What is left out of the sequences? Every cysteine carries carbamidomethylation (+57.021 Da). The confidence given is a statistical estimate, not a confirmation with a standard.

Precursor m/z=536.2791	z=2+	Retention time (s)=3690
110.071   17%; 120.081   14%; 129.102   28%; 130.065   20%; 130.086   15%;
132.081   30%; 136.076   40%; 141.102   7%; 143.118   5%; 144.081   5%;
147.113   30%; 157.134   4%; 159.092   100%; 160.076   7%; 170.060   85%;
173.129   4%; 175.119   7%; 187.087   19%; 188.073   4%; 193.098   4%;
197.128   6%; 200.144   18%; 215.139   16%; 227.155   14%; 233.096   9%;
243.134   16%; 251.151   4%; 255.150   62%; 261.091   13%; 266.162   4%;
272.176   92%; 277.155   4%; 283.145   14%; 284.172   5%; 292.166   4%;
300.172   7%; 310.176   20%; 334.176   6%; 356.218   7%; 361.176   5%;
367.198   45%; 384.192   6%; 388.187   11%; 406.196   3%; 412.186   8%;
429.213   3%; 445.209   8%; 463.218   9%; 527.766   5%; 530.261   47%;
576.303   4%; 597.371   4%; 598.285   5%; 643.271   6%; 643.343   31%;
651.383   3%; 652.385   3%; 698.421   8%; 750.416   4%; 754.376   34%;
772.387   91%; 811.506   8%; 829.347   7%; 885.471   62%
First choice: WIELYGYK [99%]
Modified residues: none
Molecular formula: C54H74N10O13
Calculated mass: 1070.5437 Da
Mass error: -0.0 ppm
Intensity explained: 61%
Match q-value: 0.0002
Precursor neutral mass: 1070.544 Da
Residues the ladder does not order: none
Fragment ions: y1-H2O = 129.102 | y1-NH3 = 130.086 | immonium Y = 136.076 | y1 = 147.113 | immonium W = 159.092 | int. IE-CO = 215.139 | int. IE = 243.134 | a2 = 272.176 | int. LY = 277.155 | y2-H2O = 292.166 | b2 = 300.172 | y2 = 310.176 | int. LYG = 334.176 | int. IEL = 356.218 | y3 = 367.198 | int. ELY-H2O = 388.187 | int. ELY = 406.196 | b3 = 429.213 | int. ELYG = 463.218 | precursor-NH3²⁺ = 527.766 | y4 = 530.261 | y5 = 643.343 | y6-H2O = 754.376 | y6 = 772.387 | y7 = 885.471

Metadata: Proteins were proteolysed with trypsin. Setup: Orbitrap Exploris 480, HCD.